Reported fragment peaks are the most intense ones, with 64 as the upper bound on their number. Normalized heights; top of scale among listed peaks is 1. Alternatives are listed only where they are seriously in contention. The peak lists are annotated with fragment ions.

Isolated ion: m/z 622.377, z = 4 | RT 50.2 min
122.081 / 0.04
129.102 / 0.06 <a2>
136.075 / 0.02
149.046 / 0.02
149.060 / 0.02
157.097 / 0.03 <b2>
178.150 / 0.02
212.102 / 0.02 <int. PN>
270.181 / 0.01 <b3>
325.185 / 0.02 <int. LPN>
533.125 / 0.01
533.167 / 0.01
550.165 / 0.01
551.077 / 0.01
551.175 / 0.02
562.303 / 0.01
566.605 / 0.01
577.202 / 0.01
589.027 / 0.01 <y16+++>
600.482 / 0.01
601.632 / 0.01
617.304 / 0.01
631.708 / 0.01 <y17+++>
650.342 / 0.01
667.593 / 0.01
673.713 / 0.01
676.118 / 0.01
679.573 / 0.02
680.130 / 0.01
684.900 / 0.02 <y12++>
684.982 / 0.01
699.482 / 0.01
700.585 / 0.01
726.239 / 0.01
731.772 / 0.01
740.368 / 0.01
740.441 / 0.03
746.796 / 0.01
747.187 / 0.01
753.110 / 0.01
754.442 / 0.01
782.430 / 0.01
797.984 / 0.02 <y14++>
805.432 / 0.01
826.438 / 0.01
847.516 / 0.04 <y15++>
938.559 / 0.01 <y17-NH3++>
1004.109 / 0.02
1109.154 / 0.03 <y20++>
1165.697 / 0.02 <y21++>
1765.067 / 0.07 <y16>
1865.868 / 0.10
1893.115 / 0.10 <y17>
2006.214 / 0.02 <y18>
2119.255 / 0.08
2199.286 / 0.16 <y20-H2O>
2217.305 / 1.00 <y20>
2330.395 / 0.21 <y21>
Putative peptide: GVLPNIQAVLLPKKTESHKAKSK
Conf.: fairly confident, 90%
Modifications: none
Molecular formula: C112H196N32O31
Monoisotopic mass: 2485.4744 Da
Share of listed intensity explained: 73%
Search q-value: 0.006
Taxon: Homo sapiens

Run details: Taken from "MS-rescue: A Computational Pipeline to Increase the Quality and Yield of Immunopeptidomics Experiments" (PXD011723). The sample under study is from Homo sapiens. Detergent lysis, W6/32 anti-HLA class I immunoprecipitation, acid elution, reversed-phase prefractionation pooled into two fractions (odd/even), nano-UPLC-MS/MS on Orbitrap Fusion Lumos, unspecific cleavage, label-free. Sample conditions: strain: Jurkat; material: cells; health: T-cell acute lymphoblastic leukemia; treatment: lysis with sodium deoxycholate; dose: 0.25% (w/v); extract: HLA class I immunoprecipitation (W6/32); fraction: pooled odd fractions. No protease step here; the peptides were measured undigested. The experiment used Orbitrap Fusion Lumos as its mass spectrometer.